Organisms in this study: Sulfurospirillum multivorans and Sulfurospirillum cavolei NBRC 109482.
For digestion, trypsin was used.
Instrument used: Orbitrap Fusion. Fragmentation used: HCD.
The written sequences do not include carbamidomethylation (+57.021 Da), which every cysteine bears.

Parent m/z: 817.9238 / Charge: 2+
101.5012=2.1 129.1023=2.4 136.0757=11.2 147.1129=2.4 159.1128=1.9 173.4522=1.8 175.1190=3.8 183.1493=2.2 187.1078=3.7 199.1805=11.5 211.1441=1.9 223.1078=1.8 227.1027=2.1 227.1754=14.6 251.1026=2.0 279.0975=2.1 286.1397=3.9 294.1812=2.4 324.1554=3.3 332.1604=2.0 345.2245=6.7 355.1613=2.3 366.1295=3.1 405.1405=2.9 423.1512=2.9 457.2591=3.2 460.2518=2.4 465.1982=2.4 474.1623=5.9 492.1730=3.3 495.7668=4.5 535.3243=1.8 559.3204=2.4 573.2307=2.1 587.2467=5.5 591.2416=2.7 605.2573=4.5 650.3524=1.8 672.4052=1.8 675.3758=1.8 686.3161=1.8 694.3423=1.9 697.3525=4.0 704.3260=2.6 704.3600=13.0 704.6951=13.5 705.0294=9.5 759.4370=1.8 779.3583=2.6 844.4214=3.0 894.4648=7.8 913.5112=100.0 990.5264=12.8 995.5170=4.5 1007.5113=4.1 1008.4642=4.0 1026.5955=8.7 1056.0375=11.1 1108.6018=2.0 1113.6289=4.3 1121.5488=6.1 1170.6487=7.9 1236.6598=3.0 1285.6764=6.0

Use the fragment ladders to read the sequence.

The precursor m/z of 817.9238 at charge 2+ translates to a neutral mass of 1633.833 Da.

y fragments, read from the C-terminus, starting with one water and one proton (19.018):
y1 175.1190: +156.1012 = R
y3 345.2245: +170.1055 = a gap consistent with A + V, or G + L/I
y4 460.2518: +115.0273 = D
y5 559.3204: +99.0686 = V
y6 672.4052: +113.0848 = L/I
y7 759.4370: +87.0318 = S
y9 913.5112: +154.0742 = a gap consistent with G + P
y10 1026.5955: +113.0843 = L/I
y11 1113.6289: +87.0334 = S
y12 1170.6487: +57.0198 = G
y13 1285.6764: +115.0277 = D
The whole peptide (MH+) lies 349.16 above the last y ion, matching a gap, left open

b ions, from the N-terminus, starting at a proton (1.007):
b2 187.1078: +186.1005 = a gap consistent with S + V
b4 465.1982: +278.0904 = a gap consistent with D + Y, or F + M, or M + M(+15.99)

Joining the ladders at b 187.1078 and y 1285.6764: 163.06 = Y

Partial sequence: [gap 186.1005]YDGSL[gap 154.0742]SLVD[gap 170.1055]R. I and L are not distinguished.

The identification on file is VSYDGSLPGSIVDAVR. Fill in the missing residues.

- VS: calculated 186.100, observed 186.1005
- PG: calculated 154.074, observed 154.0742
- AV: calculated 170.106, observed 170.1055
Calculated mass 1633.831 Da; observed 1633.833 Da.

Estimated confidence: 99%
Matched peaks:
y1	175.1190
y3	345.2245
y4	460.2518
y5	559.3204
y6	672.4052
y7	759.4370
y9	913.5112
y9(2+)	457.2591
y10	1026.5955
y11	1113.6289
y12	1170.6487
y13	1285.6764
b2	187.1078
b4	465.1982
b3-H2O	332.1604
b6-H2O	591.2416
b7-H2O	704.3260
a2	159.1128
internal LP-CO	183.1493
internal LP	211.1441
internal SY-CO	223.1078
internal SY	251.1026
internal YD	279.0975
internal VDA	286.1397
internal SYD	366.1295
internal SYDG	423.1512
immonium Y	136.0757